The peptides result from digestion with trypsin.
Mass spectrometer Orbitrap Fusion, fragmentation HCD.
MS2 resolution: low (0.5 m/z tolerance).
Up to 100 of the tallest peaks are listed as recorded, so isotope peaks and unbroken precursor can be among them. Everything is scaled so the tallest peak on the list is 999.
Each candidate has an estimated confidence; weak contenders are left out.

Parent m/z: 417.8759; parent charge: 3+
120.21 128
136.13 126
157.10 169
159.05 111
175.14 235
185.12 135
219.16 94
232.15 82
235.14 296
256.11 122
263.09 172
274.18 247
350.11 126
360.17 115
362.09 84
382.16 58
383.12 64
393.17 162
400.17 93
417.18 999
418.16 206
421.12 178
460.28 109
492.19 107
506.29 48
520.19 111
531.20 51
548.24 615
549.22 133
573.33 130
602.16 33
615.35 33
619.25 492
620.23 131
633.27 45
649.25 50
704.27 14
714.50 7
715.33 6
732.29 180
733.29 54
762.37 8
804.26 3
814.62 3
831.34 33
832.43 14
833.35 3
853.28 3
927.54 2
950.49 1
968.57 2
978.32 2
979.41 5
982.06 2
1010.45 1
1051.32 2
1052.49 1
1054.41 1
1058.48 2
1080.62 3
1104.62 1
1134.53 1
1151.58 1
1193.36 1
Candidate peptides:
  ASDFVLAMGQGR (confident, 99%)
Modified residues: none | Elemental formula: C53H86N16O17S | Monoisotopic mass: 1250.6078 Da | Error: -1.5 ppm | Cleavages seen: 9 of 11 | Residues the ladder does not order: A1-S2, M8-G9
Peak identities: 175.14 y_1, 232.15 y_2, 360.17 y_3, 548.24 y_5, 619.25 y_6, 732.29 y_7, 831.34 y_8, 159.05 b_2, 274.18 b_3, 421.12 b_4, 520.19 b_5, 633.27 b_6, 704.27 b_7, 157.10 y_1-H2O, 400.17 y_4-NH3, 531.20 y_5-NH3, 602.16 y_6-NH3, 256.11 b_3-H2O, 615.35 b_6-H2O, 393.17 a_4, 492.19 a_5, 120.21 imm(F), 549.22 y_5+i, 620.23 y_6+i, 733.29 y_7+i, 832.43 y_8+i